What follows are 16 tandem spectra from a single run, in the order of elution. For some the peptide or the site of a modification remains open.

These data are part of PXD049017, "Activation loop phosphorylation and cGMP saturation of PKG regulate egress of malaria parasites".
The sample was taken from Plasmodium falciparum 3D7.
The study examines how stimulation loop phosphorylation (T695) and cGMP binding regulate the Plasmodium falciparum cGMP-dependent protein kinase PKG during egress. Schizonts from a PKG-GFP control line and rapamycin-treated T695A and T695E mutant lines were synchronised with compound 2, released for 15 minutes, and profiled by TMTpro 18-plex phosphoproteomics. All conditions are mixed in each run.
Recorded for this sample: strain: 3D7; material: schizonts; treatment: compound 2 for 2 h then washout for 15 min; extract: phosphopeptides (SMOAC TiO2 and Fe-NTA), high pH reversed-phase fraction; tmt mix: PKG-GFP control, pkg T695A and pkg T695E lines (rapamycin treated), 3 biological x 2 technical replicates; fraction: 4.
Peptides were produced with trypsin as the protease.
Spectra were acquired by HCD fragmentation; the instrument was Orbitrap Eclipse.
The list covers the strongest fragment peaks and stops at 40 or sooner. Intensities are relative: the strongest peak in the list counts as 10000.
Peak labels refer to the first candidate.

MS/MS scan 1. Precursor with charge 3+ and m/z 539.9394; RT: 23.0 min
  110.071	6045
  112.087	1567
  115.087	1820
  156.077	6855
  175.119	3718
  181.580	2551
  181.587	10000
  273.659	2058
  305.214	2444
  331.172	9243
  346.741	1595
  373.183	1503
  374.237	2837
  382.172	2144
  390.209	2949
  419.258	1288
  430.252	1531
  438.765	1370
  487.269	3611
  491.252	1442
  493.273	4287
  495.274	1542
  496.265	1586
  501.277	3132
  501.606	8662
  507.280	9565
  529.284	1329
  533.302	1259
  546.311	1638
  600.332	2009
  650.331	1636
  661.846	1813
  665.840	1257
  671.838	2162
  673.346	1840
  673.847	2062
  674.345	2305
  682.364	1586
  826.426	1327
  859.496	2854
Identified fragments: y1 (175.119), y3 (390.209), y4 (546.311), y4++ (273.659), y5++ (331.172), y3-NH3 (373.183), y4-NH3 (529.284), b5-H3PO4 (859.496), b5-H3PO4++ (430.252), prec-H3PO4+++ (507.280), imm(R-NH3) (112.087), intact tag (305.214)
Proposed peptide: [+304.2071]-RTLS[+79.9663]DDRNTR
Probability: 0.50
Alternative assignments: [+304.2071]-RT[+79.9663]LSDDRNTR (0.45)

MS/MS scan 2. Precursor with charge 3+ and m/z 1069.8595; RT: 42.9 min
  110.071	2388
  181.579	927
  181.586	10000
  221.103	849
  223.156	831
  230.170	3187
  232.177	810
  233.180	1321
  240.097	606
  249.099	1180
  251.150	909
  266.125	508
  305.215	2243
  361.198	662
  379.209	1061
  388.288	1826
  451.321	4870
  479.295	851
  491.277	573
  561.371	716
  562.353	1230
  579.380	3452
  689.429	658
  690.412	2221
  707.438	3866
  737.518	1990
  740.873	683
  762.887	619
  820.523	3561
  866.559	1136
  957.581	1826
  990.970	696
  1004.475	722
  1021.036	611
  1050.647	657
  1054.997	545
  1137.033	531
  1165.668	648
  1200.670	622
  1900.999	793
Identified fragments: y1 (451.321), y2 (579.380), y3 (707.438), y4 (820.523), y5 (957.581), y5++ (479.295), y7 (1200.670), b1 (737.518), b2 (866.559), y2-H2O (561.371), y2-NH3 (562.353), y3-H2O (689.429), y3-NH3 (690.412), b4-H3PO4 (1050.647), b5-H3PO4 (1165.668), b8-H3PO4++ (762.887), internal-HL-CO (223.156), internal-HL (251.150), internal-QH (266.125), internal-QHL (379.209), imm(H) (110.071), intact tag (305.215)
Proposed peptide: [+304.2071]-K[+304.2071]ETT[+79.9663]DDEDEQQDQHLQQK[+304.2071]
Probability: 0.50
Alternative assignments: [+304.2071]-K[+304.2071]ET[+79.9663]TDDEDEQQDQHLQQK[+304.2071] (0.45)

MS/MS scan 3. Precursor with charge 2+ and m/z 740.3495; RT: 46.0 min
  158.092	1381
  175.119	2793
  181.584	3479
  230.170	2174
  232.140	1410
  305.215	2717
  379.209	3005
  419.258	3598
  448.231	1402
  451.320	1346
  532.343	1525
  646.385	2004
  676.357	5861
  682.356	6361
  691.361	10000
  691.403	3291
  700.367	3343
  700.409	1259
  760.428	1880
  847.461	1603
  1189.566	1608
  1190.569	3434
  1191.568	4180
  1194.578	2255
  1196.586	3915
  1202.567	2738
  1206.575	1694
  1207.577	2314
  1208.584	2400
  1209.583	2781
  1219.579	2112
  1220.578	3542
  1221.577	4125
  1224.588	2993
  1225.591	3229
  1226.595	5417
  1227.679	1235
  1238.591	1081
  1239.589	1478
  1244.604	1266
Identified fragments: y1 (175.119), y2 (232.140), y3 (379.209), b1 (419.258), b2 (532.343), b3 (646.385), b4 (760.428), b5 (847.461), y1-NH3 (158.092), y4-H3PO4 (448.231), prec-H3PO4++ (691.361), intact tag (305.215)
Proposed peptide: [+304.2071]-NLNNSSS[+79.9663]FGR
Probability: 0.90
Alternative assignments: [+304.2071]-NLNNSS[+79.9663]SFGR (0.05)

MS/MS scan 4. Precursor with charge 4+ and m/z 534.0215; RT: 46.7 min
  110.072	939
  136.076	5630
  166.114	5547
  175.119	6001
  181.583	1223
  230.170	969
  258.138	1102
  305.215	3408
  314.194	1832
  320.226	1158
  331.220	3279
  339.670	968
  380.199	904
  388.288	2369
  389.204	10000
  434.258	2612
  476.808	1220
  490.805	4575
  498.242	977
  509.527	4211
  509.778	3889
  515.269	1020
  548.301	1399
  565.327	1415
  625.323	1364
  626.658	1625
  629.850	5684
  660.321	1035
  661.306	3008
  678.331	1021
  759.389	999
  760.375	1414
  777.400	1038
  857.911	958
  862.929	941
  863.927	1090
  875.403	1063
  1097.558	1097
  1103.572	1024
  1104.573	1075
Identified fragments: y1 (175.119), y2 (331.220), y2++ (166.114), b1 (434.258), b2 (548.301), b3++ (490.805), b5++ (629.850), y2-NH3 (314.194), y4-H3PO4 (515.269), y4-H3PO4++ (258.138), y5-H3PO4 (678.331), y5-H3PO4++ (339.670), y6-H3PO4 (777.400), y6-H3PO4++ (389.204), prec-H3PO4++++ (509.527), imm(Y) (136.076), intact tag (305.215), prec-H3PO4++++ isotope (509.778)
Proposed peptide: [+304.2071]-ENK[+304.2071]YDVYS[+79.9663]DRR
Probability: 0.99

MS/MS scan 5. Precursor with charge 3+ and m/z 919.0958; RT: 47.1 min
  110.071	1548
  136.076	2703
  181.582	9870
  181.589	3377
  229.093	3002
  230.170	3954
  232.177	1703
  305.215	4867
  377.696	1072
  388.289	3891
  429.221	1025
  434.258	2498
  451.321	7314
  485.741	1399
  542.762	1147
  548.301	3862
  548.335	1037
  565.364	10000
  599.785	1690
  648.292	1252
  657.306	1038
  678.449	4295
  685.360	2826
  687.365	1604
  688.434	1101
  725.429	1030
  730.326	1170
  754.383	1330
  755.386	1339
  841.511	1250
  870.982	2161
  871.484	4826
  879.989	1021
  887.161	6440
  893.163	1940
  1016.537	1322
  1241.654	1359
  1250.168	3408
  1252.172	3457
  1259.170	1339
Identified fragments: y1 (451.321), y2 (565.364), y3 (678.449), y4 (841.511), b1 (434.258), b2 (548.301), b3 (685.360), y2-NH3 (548.335), b4-H3PO4 (754.383), b4-H3PO4++ (377.696), imm(H) (110.071), imm(Y) (136.076), intact tag (305.215)
Proposed peptide: [+304.2071]-ENHS[+79.9663]TNNNNYNNNYINK[+304.2071]
Probability: 0.90

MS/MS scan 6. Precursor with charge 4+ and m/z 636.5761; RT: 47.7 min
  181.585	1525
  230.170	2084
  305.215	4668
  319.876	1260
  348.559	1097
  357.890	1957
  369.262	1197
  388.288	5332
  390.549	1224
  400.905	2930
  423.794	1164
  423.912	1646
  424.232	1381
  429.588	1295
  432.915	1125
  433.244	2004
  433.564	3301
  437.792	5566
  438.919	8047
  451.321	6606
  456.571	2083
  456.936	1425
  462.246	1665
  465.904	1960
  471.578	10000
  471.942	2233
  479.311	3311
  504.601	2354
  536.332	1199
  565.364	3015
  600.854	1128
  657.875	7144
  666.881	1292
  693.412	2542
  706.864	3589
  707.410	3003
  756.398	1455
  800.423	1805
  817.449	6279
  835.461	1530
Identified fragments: y1 (451.321), y2 (565.364), b1++ (369.262), b2++ (437.792), b4+++ (390.549), b5+++ (433.564), b6++ (706.864), b6+++ (471.578), b7++ (756.398), b7+++ (504.601), y5-H3PO4 (835.461), b3-H3PO4++ (479.311), b4-H3PO4++ (536.332), b5-H3PO4++ (600.854), b6-H3PO4++ (657.875), b7-H3PO4++ (707.410), intact tag (305.215)
Proposed peptide: [+304.2071]-K[+304.2071]HT[+79.9663]NENVVSS[+79.9663]NNK[+304.2071]
Probability: 0.70
Alternative assignments: [+304.2071]-K[+304.2071]HT[+79.9663]NENVVS[+79.9663]SNNK[+304.2071] (0.30)

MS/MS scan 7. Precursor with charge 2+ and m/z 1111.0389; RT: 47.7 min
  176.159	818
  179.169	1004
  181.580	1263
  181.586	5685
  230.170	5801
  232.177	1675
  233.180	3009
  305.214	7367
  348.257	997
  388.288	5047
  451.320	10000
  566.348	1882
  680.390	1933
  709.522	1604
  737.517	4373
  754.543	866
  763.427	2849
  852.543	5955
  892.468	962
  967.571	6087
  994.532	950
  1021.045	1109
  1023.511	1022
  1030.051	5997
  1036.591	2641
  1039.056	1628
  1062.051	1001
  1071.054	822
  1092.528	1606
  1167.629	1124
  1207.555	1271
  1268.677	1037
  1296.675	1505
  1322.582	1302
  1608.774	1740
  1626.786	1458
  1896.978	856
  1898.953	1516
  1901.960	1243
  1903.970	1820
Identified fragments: y1 (451.320), y2 (566.348), y3 (680.390), b1 (737.517), b2 (852.543), b3 (967.571), y4-CH4SO (763.427), y5-CH4SO (892.468), y6-CH4SO (1023.511), b4-H3PO4 (1036.591), b5-H3PO4 (1167.629), b6-H3PO4 (1296.675), a1 (709.522), prec-H3PO4++ (1062.051), intact tag (305.214)
Proposed peptide: [+304.2071]-K[+304.2071]DDS[+79.9663]MEM[+15.9949]NDK[+304.2071]
Probability: 0.98

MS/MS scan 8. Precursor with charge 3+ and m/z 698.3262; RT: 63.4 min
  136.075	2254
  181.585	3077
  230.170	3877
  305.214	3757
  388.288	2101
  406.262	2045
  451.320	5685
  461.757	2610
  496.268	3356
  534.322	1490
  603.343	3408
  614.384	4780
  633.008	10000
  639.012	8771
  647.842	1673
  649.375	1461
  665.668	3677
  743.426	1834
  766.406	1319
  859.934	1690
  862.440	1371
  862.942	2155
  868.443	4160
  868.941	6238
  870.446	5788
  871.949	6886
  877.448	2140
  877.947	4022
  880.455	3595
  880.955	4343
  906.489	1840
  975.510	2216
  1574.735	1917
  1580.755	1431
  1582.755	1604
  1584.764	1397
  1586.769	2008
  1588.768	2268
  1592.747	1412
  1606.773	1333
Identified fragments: y1 (451.320), y2 (614.384), y3 (743.426), y4 (906.489), b1 (406.262), b2 (534.322), y5-H3PO4 (975.510), y7-H3PO4++ (647.842), b3-H3PO4 (603.343), b4-H3PO4 (766.406), b5-H3PO4++ (461.757), prec-H3PO4+++ (665.668), imm(Y) (136.075), intact tag (305.214)
Proposed peptide: [+304.2071]-TQS[+79.9663]YRS[+79.9663]YEYK[+304.2071]
Probability: 0.99

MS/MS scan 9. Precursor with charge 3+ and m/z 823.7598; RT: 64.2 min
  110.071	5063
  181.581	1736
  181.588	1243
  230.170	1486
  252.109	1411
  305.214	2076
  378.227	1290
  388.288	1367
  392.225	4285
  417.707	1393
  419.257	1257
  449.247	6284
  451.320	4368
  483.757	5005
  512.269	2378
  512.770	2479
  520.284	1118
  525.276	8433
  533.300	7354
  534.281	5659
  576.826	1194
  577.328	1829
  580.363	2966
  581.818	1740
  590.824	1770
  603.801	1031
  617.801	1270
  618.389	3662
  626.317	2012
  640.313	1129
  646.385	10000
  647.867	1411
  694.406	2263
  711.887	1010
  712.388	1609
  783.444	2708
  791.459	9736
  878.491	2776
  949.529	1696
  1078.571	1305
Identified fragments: y1 (451.320), y2 (580.363), y3 (694.406), y4 (791.459), y5 (878.491), y6 (949.529), y7 (1078.571), b1 (419.257), b2 (533.300), b3 (646.385), b4 (783.444), b4++ (392.225), b5++ (449.247), b6-H3PO4++ (483.757), b7-H3PO4++ (534.281), b8-H3PO4++ (590.824), b10-H3PO4++ (711.887), a3 (618.389), internal-HN (252.109), imm(H) (110.071), intact tag (305.214), b10-H3PO4++ isotope (712.388)
Proposed peptide: [+304.2071]-NNIHNS[+79.9663]TLLEASPNEK[+304.2071]
Probability: 0.90
Alternative assignments: [+304.2071]-NNIHNST[+79.9663]LLEASPNEK[+304.2071] (0.05)

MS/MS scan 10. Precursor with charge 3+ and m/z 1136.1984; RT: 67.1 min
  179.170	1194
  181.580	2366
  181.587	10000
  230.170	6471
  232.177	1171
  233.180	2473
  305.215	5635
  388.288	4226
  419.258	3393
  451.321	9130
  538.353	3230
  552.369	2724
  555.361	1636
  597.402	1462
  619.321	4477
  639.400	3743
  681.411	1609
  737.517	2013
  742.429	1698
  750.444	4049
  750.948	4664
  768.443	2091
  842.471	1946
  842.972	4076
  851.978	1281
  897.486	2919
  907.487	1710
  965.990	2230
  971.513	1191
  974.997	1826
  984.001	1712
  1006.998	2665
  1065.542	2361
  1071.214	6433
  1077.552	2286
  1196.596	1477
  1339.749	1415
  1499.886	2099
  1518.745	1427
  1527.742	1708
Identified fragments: y1 (451.321), y2 (538.353), y3 (639.400), y4 (768.443), y5 (897.486), b1 (737.517), b7 (1499.886), b7++ (750.444), b9-H3PO4++ (842.471), b11-H3PO4++ (971.513), intact tag (305.215), b7++ isotope (750.948)
Proposed peptide: [+304.2071]-K[+304.2071]RTNIYDS[+79.9663]DEESESS[+79.9663]EETSK[+304.2071]
Probability: 0.40
Alternative assignments: [+304.2071]-K[+304.2071]RTNIYDS[+79.9663]DEES[+79.9663]ESSEETSK[+304.2071] (0.25); [+304.2071]-K[+304.2071]RTNIYDS[+79.9663]DEESES[+79.9663]SEETSK[+304.2071] (0.20)

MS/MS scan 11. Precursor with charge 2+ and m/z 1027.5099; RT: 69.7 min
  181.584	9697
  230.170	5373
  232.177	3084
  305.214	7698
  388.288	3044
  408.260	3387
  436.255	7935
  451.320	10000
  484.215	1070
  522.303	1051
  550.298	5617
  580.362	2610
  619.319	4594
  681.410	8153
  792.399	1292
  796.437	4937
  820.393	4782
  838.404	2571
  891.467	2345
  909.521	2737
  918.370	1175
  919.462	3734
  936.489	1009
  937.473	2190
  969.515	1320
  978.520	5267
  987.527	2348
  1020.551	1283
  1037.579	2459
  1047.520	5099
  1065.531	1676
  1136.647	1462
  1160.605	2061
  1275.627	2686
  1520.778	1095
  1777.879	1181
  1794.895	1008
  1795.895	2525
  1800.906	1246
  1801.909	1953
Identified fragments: y1 (451.320), y2 (580.362), y3 (681.410), y4 (796.437), y5 (909.521), y6 (1037.579), y7 (1136.647), b1 (436.255), b2 (550.298), b5 (918.370), y6-NH3 (1020.551), y11-H3PO4 (1520.778), b3-H3PO4 (619.319), b5-H3PO4 (820.393), b6-H3PO4 (919.462), b7-H3PO4 (1047.520), b8-H3PO4 (1160.605), b9-H3PO4 (1275.627), a1 (408.260), a2 (522.303), prec-H3PO4++ (978.520), intact tag (305.214)
Proposed peptide: [+304.2071]-MNS[+79.9663]SNVQIDTEK[+304.2071]
Probability: 0.80
Alternative assignments: [+304.2071]-MNSS[+79.9663]NVQIDTEK[+304.2071] (0.15)

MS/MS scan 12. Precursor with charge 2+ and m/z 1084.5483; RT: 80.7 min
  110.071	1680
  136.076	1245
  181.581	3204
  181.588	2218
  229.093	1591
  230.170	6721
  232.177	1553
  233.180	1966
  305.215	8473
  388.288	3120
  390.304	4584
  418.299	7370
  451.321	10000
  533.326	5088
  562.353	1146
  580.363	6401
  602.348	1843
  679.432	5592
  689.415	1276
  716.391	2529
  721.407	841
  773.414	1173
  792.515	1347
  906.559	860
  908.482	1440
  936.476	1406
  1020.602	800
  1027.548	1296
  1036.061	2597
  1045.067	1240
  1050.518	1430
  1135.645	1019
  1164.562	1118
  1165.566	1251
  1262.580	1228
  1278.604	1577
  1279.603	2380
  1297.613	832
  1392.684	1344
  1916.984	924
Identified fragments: y1 (451.321), y2 (580.363), y3 (679.432), y4 (792.515), y5 (906.559), y6 (1020.602), b1 (418.299), b2 (533.326), y2-H2O (562.353), b3-H3PO4 (602.348), b4-H3PO4 (716.391), b5-H3PO4 (773.414), b6-H3PO4 (936.476), b7-H3PO4 (1050.518), b8-H3PO4 (1164.562), b9-H3PO4 (1278.604), a1 (390.304), internal-NN (229.093), imm(Y) (136.076), intact tag (305.215), b8-H3PO4 isotope (1165.566), b9-H3PO4 isotope (1279.603)
Proposed peptide: [+304.2071]-IDS[+79.9663]NGYNNNIVEK[+304.2071]
Probability: 0.99

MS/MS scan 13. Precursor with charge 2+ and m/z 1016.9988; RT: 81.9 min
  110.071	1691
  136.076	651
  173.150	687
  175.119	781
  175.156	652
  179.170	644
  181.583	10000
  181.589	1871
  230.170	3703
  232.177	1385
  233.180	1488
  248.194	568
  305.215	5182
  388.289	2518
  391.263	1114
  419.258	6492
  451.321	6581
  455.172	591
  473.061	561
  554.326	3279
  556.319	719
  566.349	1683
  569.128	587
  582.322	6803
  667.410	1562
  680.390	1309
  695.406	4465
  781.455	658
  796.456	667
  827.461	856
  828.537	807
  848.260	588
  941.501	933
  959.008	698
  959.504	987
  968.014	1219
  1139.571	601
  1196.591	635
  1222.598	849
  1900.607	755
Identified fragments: y1 (451.321), y2 (566.349), y3 (680.390), y4 (827.461), y5 (941.501), b1 (419.258), b2 (582.322), b3 (695.406), b4 (796.456), y7-H3PO4 (1139.571), a1 (391.263), a2 (554.326), a3 (667.410), prec-H3PO4++ (968.014), imm(Y) (136.076), intact tag (305.215)
Proposed peptide: [+304.2071]-NYITS[+79.9663]ENFNDK[+304.2071]
Probability: 0.99

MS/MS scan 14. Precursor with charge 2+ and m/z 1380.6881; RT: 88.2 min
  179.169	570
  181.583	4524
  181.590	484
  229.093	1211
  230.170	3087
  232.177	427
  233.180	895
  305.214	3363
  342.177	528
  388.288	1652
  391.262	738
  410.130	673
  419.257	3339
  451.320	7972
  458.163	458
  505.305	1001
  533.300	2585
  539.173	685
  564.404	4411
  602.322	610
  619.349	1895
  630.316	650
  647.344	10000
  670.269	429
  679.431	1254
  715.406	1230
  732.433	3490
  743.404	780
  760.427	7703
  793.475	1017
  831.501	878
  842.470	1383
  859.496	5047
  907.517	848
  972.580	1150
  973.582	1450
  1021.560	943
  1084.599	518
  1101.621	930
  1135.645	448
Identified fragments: y1 (451.320), y2 (564.404), y3 (679.431), y4 (793.475), y5 (907.517), y6 (1021.560), b1 (419.257), b2 (533.300), b3 (647.344), b4 (760.427), b5 (859.496), b6 (972.580), b7 (1101.621), b3-NH3 (630.316), b4-NH3 (743.404), b5-NH3 (842.470), b7-NH3 (1084.599), a1 (391.262), a2 (505.305), a3 (619.349), a4 (732.433), a5 (831.501), internal-NN (229.093), internal-NNI (342.177), internal-NNND (458.163), internal-LEES[+79.9663] (539.173), intact tag (305.214)
Proposed peptide: [+304.2071]-NNNIVLEES[+79.9663]NDINNNDIK[+304.2071]
Probability: 0.99

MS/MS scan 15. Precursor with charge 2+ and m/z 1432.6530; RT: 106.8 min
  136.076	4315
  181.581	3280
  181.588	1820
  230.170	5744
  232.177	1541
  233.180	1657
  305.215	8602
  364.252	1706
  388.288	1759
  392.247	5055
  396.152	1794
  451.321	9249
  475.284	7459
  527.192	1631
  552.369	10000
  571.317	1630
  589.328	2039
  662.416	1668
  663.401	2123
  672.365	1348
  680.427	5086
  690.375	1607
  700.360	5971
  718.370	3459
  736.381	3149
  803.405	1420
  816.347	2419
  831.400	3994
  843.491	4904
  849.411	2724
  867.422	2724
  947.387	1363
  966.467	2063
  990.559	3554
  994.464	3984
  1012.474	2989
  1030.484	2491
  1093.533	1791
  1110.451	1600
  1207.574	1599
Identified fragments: y1 (451.321), y2 (552.369), y3 (680.427), y4 (843.491), y5 (990.559), b1 (392.247), b4 (816.347), b5 (947.387), b6 (1110.451), y3-H2O (662.416), y3-NH3 (663.401), b2-H3PO4 (475.284), b3-H3PO4 (589.328), b4-H3PO4 (718.370), b5-H3PO4 (849.411), b6-H3PO4 (1012.474), a1 (364.252), imm(Y) (136.076), intact tag (305.215)
Proposed peptide: [+304.2071]-ST[+79.9663]NEMYVNADDSYFYQTK[+304.2071]
Probability: 0.85
Alternative assignments: [+304.2071]-S[+79.9663]TNEMYVNADDSYFYQTK[+304.2071] (0.15)

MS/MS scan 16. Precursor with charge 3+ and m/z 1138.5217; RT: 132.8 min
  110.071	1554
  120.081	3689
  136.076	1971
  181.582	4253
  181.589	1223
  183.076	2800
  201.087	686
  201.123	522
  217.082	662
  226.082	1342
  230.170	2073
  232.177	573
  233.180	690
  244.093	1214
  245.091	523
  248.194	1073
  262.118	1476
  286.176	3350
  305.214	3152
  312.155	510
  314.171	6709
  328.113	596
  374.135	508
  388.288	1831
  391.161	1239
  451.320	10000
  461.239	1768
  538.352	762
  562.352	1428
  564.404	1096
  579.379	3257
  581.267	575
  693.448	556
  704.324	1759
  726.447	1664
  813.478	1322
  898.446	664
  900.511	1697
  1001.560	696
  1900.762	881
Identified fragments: y1 (451.320), y2 (579.379), y3 (726.447), y4 (813.478), y5 (900.511), y6 (1001.560), b2 (201.087), b3 (314.171), b4 (461.239), b6 (704.324), y2-NH3 (562.352), b2-H2O (183.076), a3 (286.176), internal-ES (217.082), internal-NE-H2O (226.082), internal-NE (244.093), internal-FN (262.118), internal-FNE (391.161), imm(H) (110.071), imm(F) (120.081), intact tag (305.214)
Proposed peptide: [+42.0106]-SAIFNESELS[+79.9663]GLDAHSAFGNNETSSFQK[+304.2071]
Probability: 0.35
Alternative assignments: [+42.0106]-SAIFNESELSGLDAHS[+79.9663]AFGNNETSSFQK[+304.2071] (0.35); [+42.0106]-SAIFNES[+79.9663]ELSGLDAHSAFGNNETSSFQK[+304.2071] (0.20)